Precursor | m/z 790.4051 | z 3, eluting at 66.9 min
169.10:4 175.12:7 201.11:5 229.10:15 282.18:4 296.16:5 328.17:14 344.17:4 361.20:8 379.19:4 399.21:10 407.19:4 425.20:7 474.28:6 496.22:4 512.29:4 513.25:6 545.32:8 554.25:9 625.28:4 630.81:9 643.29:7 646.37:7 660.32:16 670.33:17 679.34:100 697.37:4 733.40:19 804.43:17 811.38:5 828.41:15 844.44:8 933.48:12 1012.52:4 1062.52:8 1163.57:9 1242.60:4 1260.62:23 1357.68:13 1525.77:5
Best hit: ALPMVANFPAPPTEEASTAIWR 99%
Precursor mass error: +2.1 ppm
Matched intensity: 95%
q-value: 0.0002
Protein match: Soluble lytic murein transglycosylase SdpA (sdpA, A0A0H3C7P1)
Protein positions: 284-305
Organism: Caulobacter vibrioides
Observed mass: 2368.193 Da
Termini: one end was not made by the enzyme
Residues the ladder does not order: A1-P3, M4-V5, A6-N7, P9-A10
Annotation:
679.34  y12 2+
1260.62  y11
733.40  y6
804.43  y7
670.33  y12-H2O 2+
660.32  int(PMVANF)
229.10  int(PM)
828.41  y15-NH3 2+
328.17  int(PMV)
1357.68  y12
933.48  y8
399.21  int(PMVA)
1163.57  y10
630.81  y11 2+
554.25  int(PPTEE)
1062.52  y9
545.32  y4
361.20  y2
844.44  b8
175.12  y1
646.37  y5
425.20  int(PPTE)
474.28  y3
513.25  int(PMVAN)
201.11  int(PM-CO)
1525.77  y14
296.16  int(PPT)
1242.60  y11-H2O
344.17  y2-NH3
1012.52  b10
282.18  b3
169.10  int(PA)
512.29  b5
625.28  int(PPTEEA)
697.37  b7

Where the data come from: The sample analysed here came from Caulobacter vibrioides. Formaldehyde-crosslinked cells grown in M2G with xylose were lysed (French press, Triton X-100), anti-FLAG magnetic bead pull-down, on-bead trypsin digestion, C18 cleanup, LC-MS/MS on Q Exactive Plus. Sample details: strain: NA1000 derivative; material: cells; extract: anti-FLAG co-immunoprecipitation after formaldehyde crosslinking. Cleavage enzyme: trypsin. Note that the data were acquired on Q Exactive Plus with HCD fragmentation.